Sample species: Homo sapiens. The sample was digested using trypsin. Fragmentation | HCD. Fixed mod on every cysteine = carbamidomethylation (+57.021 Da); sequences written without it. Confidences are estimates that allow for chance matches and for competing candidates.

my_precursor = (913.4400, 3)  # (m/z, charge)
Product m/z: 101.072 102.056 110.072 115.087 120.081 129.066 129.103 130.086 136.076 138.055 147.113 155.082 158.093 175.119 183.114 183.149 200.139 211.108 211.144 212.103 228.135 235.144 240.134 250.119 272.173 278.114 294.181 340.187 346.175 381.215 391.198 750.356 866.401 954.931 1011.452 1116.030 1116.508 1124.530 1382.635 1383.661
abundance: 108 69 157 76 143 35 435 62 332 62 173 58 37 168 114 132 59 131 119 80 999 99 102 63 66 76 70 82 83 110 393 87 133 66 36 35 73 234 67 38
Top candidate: LNYVPLEKQEEERQDGGQNESFK selected as M+1
Conf.: highly likely, 90%
Formula: C117H181N33O43 | Calculated mass: 2736.2991 Da | Explained intensity: 73% | Backbone bonds with an ion: 8 of 22 | Species: Homo sapiens | Precursor neutral mass: 2737.298 Da (M+1 peak) | Order not fixed by the main ion series: L1-N2, P5-E7, K8-D15, G16-E20
What each peak is:
101.07,Q immonium
102.06,E immonium
120.08,F immonium
129.10,y1-H2O
130.09,y1-NH3
136.08,Y immonium
147.11,y1
183.15,int(PL-CO)
200.14,a2
211.11,b2-NH3
211.14,int(PL)
228.14,b2
250.12,int(NY-CO)
278.11,int(NY)
294.18,y2
340.19,int(PLE)
381.22,y3
391.20,b3
866.40,y8
954.93,y16^2
1124.53,y19^2